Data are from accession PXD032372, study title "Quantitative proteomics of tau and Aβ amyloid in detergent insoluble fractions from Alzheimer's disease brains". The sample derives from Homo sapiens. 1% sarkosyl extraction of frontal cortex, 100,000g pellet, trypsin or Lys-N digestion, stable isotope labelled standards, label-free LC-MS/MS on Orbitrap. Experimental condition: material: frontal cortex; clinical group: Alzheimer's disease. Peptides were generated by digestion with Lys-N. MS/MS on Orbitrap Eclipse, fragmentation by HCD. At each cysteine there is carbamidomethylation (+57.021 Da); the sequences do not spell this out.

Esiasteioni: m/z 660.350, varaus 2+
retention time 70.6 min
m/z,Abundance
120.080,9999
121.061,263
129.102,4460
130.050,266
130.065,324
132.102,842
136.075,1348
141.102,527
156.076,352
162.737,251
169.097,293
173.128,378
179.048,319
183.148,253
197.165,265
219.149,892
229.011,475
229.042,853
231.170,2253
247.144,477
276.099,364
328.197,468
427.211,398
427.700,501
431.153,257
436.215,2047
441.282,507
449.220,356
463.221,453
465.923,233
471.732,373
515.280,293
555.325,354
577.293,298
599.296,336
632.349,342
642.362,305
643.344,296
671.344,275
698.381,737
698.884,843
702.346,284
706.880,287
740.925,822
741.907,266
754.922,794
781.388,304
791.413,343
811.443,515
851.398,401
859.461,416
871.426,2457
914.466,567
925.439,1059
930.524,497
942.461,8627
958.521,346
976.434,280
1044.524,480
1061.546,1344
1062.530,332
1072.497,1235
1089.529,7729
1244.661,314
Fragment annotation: 132.10 -> y1 +L, 231.17 -> y2 +V, 328.20 -> b4, 441.28 -> b5 +L, 555.33 -> b6 +N, 642.36 -> b7 +S, 871.43 -> b9 +ND, 436.22 -> b9^2, 942.46 -> b10 +A, 471.73 -> b10^2, 1089.53 -> b11 +F, 427.21 -> b9-18^2, 427.70 -> b9-17^2, 925.44 -> b10-17, 463.22 -> b10-17^2, 1072.50 -> b11-17, 914.47 -> a10, 219.15 -> FV-28 internal, 247.14 -> FV internal, 431.15 -> NSND internal, 120.08 -> immonium F
Candidate sequences:
  KAGALNSNDAFVL (confidence 99%)
Modifications: none | Monoisotopic mass: 1318.6881 Da | Matched intensity: 64% | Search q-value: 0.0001 | Precursor neutral mass: 1318.685 Da | Stretches of unproven order: K1-A4, N8-D9